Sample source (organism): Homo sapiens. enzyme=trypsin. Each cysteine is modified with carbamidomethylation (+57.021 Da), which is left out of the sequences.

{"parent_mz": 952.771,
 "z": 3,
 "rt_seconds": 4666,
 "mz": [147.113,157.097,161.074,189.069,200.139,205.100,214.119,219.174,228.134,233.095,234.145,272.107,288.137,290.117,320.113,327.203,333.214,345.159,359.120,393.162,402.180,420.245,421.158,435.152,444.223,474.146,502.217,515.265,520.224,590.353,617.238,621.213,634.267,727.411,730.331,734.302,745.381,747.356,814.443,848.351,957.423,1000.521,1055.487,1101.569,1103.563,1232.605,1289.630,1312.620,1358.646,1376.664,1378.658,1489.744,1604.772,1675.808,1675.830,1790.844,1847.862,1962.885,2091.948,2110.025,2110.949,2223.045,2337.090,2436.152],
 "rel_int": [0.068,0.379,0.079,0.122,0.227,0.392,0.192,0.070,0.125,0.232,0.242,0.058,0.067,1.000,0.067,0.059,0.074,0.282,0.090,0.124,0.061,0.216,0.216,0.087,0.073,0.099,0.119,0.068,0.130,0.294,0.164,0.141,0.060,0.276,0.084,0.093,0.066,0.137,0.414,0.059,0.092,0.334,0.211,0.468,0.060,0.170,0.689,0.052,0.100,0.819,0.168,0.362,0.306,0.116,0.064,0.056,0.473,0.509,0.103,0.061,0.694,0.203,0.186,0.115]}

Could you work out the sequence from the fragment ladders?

Neutral precursor mass: 2855.291 Da, from m/z 952.771 at charge 3+.

y ions in order from the C-terminus, measured from water plus a proton (19.018):
y1 147.113: +128.095 = K
y2 234.145: +87.032 = S
y3 333.214: +99.069 = V
y4 420.245: +87.031 = S
y6 590.353: +170.108 = perhaps A + V, or G + L/I (order unknown)
y7 727.411: +137.058 = H
y8 814.443: +87.032 = S
y9 1000.521: +186.078 = W
y10 1101.569: +101.048 = T
y11 1232.605: +131.036 = M
y12 1289.630: +57.025 = G
y13 1376.664: +87.034 = S
y14 1489.744: +113.080 = L/I
y15 1604.772: +115.028 = D
y16 1675.808: +71.036 = A
y17 1790.844: +115.036 = D
y18 1847.862: +57.018 = G
y19 1962.885: +115.023 = perhaps D
y21 2223.045: +260.160 = perhaps F + L/I (order unknown)
y22 2337.090: +114.045 = N
y23 2436.152: +99.062 = V
Delta mass, final y ion to intact peptide (MH+): 420.15 = an unread stretch

The b ions, taken from the N-terminus, build up from a proton (1.007):
b2 233.095: +232.088 = perhaps M + T (order unknown)
b3 290.117: +57.022 = G
b4 421.158: +131.041 = M
b5 520.224: +99.066 = V
b6 634.267: +114.043 = N
b7 747.356: +113.089 = L/I

From b 747.356, y 1962.885 and the neutral mass: 147.06 = F

So far the sequence reads [gap 232.088]GMVNLF[gap 115.023]GDADLSGMTWSH[gap 170.108]SVSK, with masses in place of the unread parts. Each L may be isoleucine.

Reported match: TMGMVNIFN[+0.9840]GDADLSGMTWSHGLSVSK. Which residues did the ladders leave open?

232.088: TM, 232.088 by calculation
115.023: N[+0.9840], 115.027 by calculation
170.108: GL, 170.106 by calculation
The peptide's calculated mass is 2855.293 Da.

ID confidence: confident
Peak assignments: 147.11 y1, 161.07 int. MG-CO, 189.07 int. MG, 200.14 int. NI-CO, 205.10 a2, 214.12 int. VN, 228.13 int. NI, 233.10 b2, 234.15 y2, 272.11 b3-H2O, 288.14 int. TW, 290.12 b3, 320.11 int. MGM, 327.20 int. VNI, 333.21 y3, 345.16 int. MVN, 359.12 int. N[+0.9840]GDA, 393.16 a4, 402.18 int. GMVN, 420.25 y4, 421.16 b4, 435.15 int. FN[+0.9840]GD, 502.22 b5-H2O, 520.22 b5, 590.35 y6, 617.24 b6-NH3, 634.27 b6, 727.41 y7, 730.33 b7-NH3, 745.38 y14^2+, 747.36 b7, 814.44 y8, 1000.52 y9, 1055.49 y20^2+, 1101.57 y10, 1232.61 y11, 1289.63 y12, 1312.62 y25^2+, 1358.65 y13-H2O, 1376.66 y13, 1489.74 y14, 1604.77 y15, 1675.81 y16, 1790.84 y17, 1847.86 y18, 1962.89 y19, 2091.95 y20-H2O, 2223.05 y21, 2337.09 y22, 2436.15 y23